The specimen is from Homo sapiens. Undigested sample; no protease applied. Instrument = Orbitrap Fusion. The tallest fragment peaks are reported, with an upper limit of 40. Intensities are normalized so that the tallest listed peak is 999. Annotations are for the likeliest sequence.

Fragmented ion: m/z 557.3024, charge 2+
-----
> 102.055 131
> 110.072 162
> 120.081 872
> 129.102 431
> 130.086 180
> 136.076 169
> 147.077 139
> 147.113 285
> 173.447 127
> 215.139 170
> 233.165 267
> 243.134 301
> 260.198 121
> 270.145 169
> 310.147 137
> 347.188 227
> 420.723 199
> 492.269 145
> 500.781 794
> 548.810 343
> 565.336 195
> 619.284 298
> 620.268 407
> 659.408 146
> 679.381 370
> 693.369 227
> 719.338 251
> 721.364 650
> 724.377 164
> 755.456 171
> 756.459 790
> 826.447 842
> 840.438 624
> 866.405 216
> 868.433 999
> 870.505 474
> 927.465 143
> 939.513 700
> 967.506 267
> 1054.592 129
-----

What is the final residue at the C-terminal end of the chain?
K = lysine.

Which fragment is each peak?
{"120.081": "imm. F", "129.102": "y(1)-H2O", "130.086": "y(1)-NH3", "147.077": "a(2)", "147.113": "y(1)", "260.198": "y(2)", "270.145": "b(3)-H2O", "565.336": "y(5)", "679.381": "y(6)", "826.447": "y(7)"}

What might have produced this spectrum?
* SSLFNTGFLK (prob. 99%)

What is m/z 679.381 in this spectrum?
m/z 679.381 is identified as y(6), representing the last 6 residues (NTGFLK), charge 1+.

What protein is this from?
tRNA (guanine(27)-N(2))-dimethyltransferase (TRMT1L, Q7Z2T5), residues 533 to 542.

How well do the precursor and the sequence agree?
+3.3 ppm, based on a calculated m/z of 557.3006.

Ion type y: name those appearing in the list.
y1, y2, y5, y6 and y7.